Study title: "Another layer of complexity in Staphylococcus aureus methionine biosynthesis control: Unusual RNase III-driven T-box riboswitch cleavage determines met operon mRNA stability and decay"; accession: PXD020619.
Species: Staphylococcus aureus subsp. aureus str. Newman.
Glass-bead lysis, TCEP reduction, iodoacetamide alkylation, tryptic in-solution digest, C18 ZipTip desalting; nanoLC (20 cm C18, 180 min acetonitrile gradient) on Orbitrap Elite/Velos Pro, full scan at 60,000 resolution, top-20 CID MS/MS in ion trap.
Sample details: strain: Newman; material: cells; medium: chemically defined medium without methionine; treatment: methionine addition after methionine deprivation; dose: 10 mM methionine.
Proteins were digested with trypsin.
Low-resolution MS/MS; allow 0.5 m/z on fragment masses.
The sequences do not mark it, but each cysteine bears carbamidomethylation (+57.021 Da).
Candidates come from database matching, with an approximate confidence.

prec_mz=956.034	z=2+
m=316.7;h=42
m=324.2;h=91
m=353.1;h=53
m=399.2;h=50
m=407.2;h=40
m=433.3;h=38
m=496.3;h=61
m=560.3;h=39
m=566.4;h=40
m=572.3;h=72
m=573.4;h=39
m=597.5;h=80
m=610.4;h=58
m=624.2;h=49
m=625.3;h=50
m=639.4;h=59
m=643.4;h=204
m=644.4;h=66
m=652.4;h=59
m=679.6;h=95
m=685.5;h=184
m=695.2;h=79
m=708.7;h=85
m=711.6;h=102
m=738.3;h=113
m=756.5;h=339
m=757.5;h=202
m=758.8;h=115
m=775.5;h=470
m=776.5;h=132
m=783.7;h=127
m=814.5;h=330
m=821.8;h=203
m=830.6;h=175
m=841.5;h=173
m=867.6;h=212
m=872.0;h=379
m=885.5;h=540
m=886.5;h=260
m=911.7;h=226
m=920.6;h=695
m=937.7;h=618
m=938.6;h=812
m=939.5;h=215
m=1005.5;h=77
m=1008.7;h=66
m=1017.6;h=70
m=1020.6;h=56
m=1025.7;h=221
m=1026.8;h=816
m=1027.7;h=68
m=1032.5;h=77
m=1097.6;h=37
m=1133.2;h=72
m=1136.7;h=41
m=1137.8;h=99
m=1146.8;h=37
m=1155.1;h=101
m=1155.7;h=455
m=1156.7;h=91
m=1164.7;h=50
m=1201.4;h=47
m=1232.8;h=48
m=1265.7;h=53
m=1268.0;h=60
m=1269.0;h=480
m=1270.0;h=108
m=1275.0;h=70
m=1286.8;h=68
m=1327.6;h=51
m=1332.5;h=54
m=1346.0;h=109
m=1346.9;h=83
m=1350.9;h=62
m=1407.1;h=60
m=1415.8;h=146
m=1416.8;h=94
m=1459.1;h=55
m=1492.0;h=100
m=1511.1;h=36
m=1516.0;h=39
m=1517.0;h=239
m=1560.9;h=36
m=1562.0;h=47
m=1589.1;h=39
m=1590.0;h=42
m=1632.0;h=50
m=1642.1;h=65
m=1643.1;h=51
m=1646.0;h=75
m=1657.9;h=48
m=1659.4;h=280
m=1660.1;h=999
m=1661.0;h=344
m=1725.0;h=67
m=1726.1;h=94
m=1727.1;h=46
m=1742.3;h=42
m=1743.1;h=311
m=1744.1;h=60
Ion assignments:
  1660.1 b15
  1026.8 y9
  920.6 y16(2+)
  885.5 b8
  1269.0 y11
  1155.7 y10
  872.0 y15(2+)
  1661.0 b15 iso1
  756.5 b7
  1743.1 y15
  886.5 b8 iso1
  1517.0 y13
  911.7 y8-H2O or y16-H2O(2+)
  867.6 b8-H2O
  643.4 b6
  757.5 b7 iso1
  830.6 b15(2+)
  1415.8 y12
  1346.0 b12
  1270.0 y11 iso1
  1137.8 y10-H2O
  679.6 y6
  1416.8 y12 iso1
  1726.1 y15-NH3
  1156.7 y10 iso1
  708.7 y12(2+)
  1346.9 b12 iso1
  1646.0 y14
  1027.7 y9 iso1
  644.4 b6 iso1
  1008.7 y9-H2O
  1642.1 b15-H2O
  496.3 b5
  1744.1 y15 iso1
  625.3 b6-H2O
  1632.0 a15
  1232.8 b11
  1727.1 y15-NH3 iso1
  566.4 y5
  1560.9 b14
Peptide candidates:
1) APPETFIEPNK(+8.01)INTVPK(+8.01): near certain, 99%
PTMs: a heavy SILAC label on K11 and a heavy SILAC label on K17; Molecular formula: C75[13C]12H139N17[15N]4O26; Cleavages seen: 12 of 16; Organism: Staphylococcus aureus; Neutral mass: 1910.053 Da